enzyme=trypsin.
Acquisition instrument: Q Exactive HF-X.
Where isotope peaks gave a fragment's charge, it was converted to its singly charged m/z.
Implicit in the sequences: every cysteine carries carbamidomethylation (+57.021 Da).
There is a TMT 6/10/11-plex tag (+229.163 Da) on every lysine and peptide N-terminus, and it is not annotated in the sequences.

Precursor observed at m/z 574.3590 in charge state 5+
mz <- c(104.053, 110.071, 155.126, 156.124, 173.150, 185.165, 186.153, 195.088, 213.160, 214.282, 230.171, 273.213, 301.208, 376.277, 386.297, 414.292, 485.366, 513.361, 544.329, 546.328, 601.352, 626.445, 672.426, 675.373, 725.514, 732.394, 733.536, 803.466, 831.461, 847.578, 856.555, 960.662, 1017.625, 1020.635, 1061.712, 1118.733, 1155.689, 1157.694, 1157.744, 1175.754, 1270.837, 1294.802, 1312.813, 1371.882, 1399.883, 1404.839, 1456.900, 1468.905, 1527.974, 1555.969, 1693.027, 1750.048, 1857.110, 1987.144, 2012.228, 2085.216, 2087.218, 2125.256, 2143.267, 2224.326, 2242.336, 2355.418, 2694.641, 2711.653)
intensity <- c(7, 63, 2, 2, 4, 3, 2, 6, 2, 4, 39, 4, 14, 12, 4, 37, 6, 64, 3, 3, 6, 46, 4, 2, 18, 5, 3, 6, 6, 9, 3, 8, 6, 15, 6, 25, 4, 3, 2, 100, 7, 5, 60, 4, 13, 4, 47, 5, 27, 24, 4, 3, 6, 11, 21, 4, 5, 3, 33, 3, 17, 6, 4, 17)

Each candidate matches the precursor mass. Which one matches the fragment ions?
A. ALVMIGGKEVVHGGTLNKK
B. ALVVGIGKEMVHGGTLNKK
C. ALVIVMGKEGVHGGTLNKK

C

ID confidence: 99%
Assignments: imm M = 104.05; imm H = 110.07; internal-LV-CO = 185.17; internal-HG = 195.09; internal-LV = 213.16; tag ion = 230.17; a1 = 273.21; b1 = 301.21; y1 = 376.28; a2 = 386.30; b2 = 414.29; a3 = 485.37; b3 = 513.36; internal-GKE = 544.33; internal-MGK = 546.33; internal-GKEG = 601.35; b4 = 626.45; internal-MGKE = 675.37; b5 = 725.51; y2 = 733.54; y3 = 847.58; b6 = 856.56; y4 = 960.66; y5 = 1061.71; y6 = 1118.73; y7-H2O = 1157.74; y7 = 1175.75; b8 = 1270.84; y8-H2O = 1294.80; y8 = 1312.81; a9 = 1371.88; b9 = 1399.88; b10 = 1456.90; y10 = 1468.91; a11 = 1527.97; b11 = 1555.97; b12 = 1693.03; b13 = 1750.05; y13 = 2012.23; y14-H2O = 2125.26; y14 = 2143.27; y15-H2O = 2224.33; y15 = 2242.34; y16 = 2355.42